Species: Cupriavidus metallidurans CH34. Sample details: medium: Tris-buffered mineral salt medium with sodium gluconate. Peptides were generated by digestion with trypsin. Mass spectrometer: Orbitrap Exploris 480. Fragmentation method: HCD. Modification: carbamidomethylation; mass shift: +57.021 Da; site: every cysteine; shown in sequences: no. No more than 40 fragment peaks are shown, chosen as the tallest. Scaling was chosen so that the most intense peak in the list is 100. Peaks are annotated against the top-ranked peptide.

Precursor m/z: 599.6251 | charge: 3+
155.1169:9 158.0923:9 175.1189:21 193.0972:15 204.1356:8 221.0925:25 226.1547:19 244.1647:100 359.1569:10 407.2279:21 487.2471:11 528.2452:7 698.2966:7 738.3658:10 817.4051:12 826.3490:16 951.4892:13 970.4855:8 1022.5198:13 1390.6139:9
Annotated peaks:
- y2 +PK, 244.1647
- y3 +Y, 407.2279
- y8, 951.4892
- y9 +A, 1022.5198
- y13++, 738.3658
- y15++ +GT, 817.4051
- b2 +YG, 221.0925
- y2-H2O, 226.1547
- a2, 193.0972
Rank 1: YGTNTTHAMNVSLYPK
Confidence: 90%
PTMs: none; Chemical formula: C79H121N21O25S; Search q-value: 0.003; Protein's organism: Cupriavidus metallidurans; Termini: one end was not made by the enzyme